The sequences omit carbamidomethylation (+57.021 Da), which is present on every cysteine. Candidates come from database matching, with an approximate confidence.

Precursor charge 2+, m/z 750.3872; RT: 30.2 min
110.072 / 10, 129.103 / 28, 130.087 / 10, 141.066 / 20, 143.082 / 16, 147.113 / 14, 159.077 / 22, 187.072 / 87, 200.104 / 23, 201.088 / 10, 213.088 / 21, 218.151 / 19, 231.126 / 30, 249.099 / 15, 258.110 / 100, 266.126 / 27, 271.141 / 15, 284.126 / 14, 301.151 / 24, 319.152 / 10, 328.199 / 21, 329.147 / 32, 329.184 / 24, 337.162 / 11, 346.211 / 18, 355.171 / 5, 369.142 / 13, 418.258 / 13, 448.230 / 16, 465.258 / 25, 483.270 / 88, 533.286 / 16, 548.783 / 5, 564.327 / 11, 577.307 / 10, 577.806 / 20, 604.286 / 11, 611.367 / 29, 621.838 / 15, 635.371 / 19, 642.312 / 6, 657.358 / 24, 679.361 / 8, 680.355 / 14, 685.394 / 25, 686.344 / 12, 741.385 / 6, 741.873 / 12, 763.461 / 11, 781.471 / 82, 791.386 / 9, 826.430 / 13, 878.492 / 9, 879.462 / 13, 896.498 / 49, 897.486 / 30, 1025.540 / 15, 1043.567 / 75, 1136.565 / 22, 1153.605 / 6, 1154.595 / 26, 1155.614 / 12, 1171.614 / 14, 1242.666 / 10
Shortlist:
1. GEAAQFDGLKHQAK: 0.99
Mods: none
Elemental formula: C65H102N20O21
Monoisotopic mass: 1498.7528 Da
From protein: Protein-arginine deiminase type-1 (PADI1, Q9ULC6)
Location: 511-524
Organism: Homo sapiens
Order taken from the database: G1-E2, G8-L9
Identified fragments:
- 110.072: immonium H
- 129.103: y1-H2O
- 130.087: y1-NH3
- 143.082: int AA
- 147.113: y1
- 159.077: a2
- 187.072: b2
- 200.104: int AQ
- 201.088: int EA
- 218.151: y2
- 258.110: b3
- 266.126: int HQ
- 271.141: int AAQ
- 301.151: a4
- 328.199: y3-H2O
- 329.147: b4
- 329.184: y3-NH3
- 337.162: int HQA
- 346.211: y3
- 465.258: y4-H2O
- 483.270: y4
- 577.307: y10-H2O++
- 577.806: y10-NH3++
- 611.367: y5
- 621.838: y11++
- 657.358: y12++
- 741.385: precursor-H2O++
- 741.873: precursor-NH3++
- 781.471: y7
- 878.492: y8-H2O
- 896.498: y8
- 1043.567: y9
- 1154.595: y10-NH3
- 1242.666: y11

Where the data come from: The sample was taken from Homo sapiens. Dissociation method: HCD.